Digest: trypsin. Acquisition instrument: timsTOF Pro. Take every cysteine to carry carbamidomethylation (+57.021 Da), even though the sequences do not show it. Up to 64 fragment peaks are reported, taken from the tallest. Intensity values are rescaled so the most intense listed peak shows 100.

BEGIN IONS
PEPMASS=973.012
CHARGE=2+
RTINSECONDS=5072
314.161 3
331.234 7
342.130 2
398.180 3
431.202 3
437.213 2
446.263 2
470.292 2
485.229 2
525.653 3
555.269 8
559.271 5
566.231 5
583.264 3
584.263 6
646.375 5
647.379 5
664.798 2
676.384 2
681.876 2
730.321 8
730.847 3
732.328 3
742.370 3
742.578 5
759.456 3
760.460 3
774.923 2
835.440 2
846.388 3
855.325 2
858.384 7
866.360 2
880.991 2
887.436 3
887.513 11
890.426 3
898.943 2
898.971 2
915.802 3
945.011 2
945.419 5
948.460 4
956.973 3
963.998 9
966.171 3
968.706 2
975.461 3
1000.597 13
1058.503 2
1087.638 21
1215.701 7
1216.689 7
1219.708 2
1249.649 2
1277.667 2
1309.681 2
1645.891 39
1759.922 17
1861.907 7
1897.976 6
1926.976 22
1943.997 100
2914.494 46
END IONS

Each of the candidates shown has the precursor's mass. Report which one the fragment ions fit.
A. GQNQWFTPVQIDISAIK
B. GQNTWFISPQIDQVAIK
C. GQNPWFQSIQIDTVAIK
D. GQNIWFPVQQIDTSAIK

C
b and y ions matched: 7 for A, 3 for B, 16 for C and 3 for D.

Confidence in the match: 0.99
Fragment matches: {"331.234": "y3", "398.180": "internal NPW", "555.269": "a5", "566.231": "b5-NH3", "583.264": "b5", "646.375": "y6", "681.876": "y12++", "730.321": "b6", "759.456": "y7", "774.923": "y13++", "858.384": "b7", "887.513": "y8", "945.419": "b8", "963.998": "prec-H2O++", "1000.597": "y9", "1058.503": "b9", "1087.638": "y10", "1215.701": "y11", "1645.891": "y14", "1759.922": "y15"}